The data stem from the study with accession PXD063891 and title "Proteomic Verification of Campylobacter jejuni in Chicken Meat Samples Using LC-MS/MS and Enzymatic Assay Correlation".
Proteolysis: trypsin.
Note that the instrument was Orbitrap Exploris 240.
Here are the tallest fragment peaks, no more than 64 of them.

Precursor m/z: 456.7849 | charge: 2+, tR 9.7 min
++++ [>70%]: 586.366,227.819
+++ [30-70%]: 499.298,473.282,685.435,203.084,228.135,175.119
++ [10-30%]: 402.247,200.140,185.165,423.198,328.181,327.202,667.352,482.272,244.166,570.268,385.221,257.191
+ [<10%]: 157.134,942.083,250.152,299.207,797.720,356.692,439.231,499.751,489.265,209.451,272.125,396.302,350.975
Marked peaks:
175.12: y1 +R
402.25: y3 +VQ
473.28: y4 +A
586.37: y5 +I
685.44: y6 +V
228.14: b3 +GGI
327.20: b4 +V
385.22: y3-NH3
200.14: a3
299.21: a4
ID: GGIVIAVQR (99%)
Mods: none | Calculated mass: 911.5553 Da | Error: -0.0 ppm | Share of listed intensity explained: 49% | Cleavages seen: 5 of 8